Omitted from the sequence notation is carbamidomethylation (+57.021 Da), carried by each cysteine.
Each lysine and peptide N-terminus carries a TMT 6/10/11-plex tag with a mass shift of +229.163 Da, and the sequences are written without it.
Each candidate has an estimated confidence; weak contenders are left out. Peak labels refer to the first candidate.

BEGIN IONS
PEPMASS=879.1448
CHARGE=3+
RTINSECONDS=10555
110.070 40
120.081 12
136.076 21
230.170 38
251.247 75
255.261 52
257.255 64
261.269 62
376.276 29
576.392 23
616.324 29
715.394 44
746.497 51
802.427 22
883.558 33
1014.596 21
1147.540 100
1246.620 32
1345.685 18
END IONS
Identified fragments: 376.276 (y1), 576.392 (y3), 746.497 (y5), 883.558 (y6), 1014.596 (y7), 616.324 (b5), 715.394 (b6), 802.427 (b7), 1147.540 (b10), 1246.620 (b11), 1345.685 (b12), 110.070 (immonium H), 136.076 (immonium Y), 230.170 (intact tag)
Peptide: GASGNVSTEDVVYLMHGLSIK, confident
Modified residues: only the fixed ones | Molecular formula: C110[13C]8H193N27[15N]2O36S | Precursor mass error: +1.2 ppm | Matched intensity: 65% | Residues the ladder does not order: G1-N5, T8-D10, Y13-L14, G17-L18, S19-I20

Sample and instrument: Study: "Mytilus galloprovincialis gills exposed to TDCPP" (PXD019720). Sample: Mytilus galloprovincialis. Sample details: run type: fraction series; material: gills; mixed conditions: control, solvent control (acetone) and TDCPP 10 µg/L at 7 and 28 days; extract: high pH reversed-phase peptide fraction; fraction: fraction 7. Digested with trypsin. MS instrument: LTQ Orbitrap Elite.